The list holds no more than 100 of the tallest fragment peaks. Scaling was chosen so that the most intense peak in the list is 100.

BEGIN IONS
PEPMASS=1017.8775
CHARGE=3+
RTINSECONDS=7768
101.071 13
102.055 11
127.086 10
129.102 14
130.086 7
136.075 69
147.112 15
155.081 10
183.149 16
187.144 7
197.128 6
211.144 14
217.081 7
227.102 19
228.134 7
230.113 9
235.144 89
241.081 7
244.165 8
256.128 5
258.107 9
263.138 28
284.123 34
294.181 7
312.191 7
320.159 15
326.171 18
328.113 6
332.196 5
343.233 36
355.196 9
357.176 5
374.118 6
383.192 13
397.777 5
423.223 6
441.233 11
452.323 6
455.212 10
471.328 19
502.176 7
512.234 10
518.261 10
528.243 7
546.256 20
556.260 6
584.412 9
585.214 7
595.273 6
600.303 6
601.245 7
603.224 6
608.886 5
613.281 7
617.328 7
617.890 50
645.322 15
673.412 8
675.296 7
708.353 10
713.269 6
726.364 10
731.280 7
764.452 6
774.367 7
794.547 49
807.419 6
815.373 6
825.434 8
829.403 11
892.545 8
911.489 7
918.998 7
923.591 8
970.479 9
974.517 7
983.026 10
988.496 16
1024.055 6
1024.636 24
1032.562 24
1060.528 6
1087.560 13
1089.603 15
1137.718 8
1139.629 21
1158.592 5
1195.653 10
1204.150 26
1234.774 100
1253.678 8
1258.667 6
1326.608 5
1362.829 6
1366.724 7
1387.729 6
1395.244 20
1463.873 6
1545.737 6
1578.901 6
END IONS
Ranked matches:
* VYGPEVETIVQEEDTQPLTEPIIKPVK | 99%
Elemental formula: C138H223N31O46; Mass error: +1.4 ppm; Matched intensity: 82%; Bonds covered: 20 of 26; Observed mass: 3050.611 Da
Peak assignments: {"101.07": "immonium Q", "102.06": "immonium E", "127.09": "int(GP-CO)", "129.10": "y(1)-H2O", "130.09": "y(1)-NH3", "136.08": "immonium Y", "147.11": "y(1)", "155.08": "int(GP)", "183.15": "int(PL-CO)", "197.13": "int(PV)", "211.14": "int(PL)", "217.08": "int(DT)", "227.10": "int(PE)", "228.13": "int(VQ)", "230.11": "int(TQ)", "235.14": "a(2)", "258.11": "int(QE)", "263.14": "b(2)", "284.12": "int(GPE)", "294.18": "int(PLT-H2O)", "312.19": "int(PLT)", "320.16": "b(3)", "326.17": "int(PEV)", "343.23": "y(3)", "357.18": "int(VQE)", "374.12": "int(EED)", "383.19": "int(GPEV)", "397.78": "y(7)++", "441.23": "int(PLTE)", "452.32": "int(PIIK)", "455.21": "int(PEVE)", "471.33": "y(4)", "502.18": "int(QEED)", "518.26": "a(5)", "528.24": "b(5)-H2O", "546.26": "b(5)", "556.26": "int(PEVET)", "584.41": "y(5)", "608.89": "y(11)-H2O++", "617.33": "a(6)", "617.89": "y(11)++", "645.32": "b(6)", "673.41": "y(12)-NH3++", "774.37": "b(7)", "794.55": "y(7)", "911.49": "y(24)+++", "919.00": "y(16)++", "923.59": "y(8)", "970.48": "b(9)-H2O", "974.52": "y(17)-NH3++", "983.03": "y(17)++", "988.50": "b(9)", "1024.06": "y(18)-NH3++", "1024.64": "y(9)", "1032.56": "y(18)++", "1087.56": "b(10)", "1137.72": "y(10)", "1139.63": "y(20)++", "1204.15": "y(21)++", "1234.77": "y(11)", "1253.68": "y(22)++", "1362.83": "y(12)", "1366.72": "y(24)++", "1395.24": "y(25)++", "1463.87": "y(13)", "1578.90": "y(14)"}

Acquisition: The sample derives from Homo sapiens. The sample: method: strong cation exchange fractionation; extract: strong cation exchange peptide fraction; fraction: SCX fraction 4. Fragmentation technique: HCD.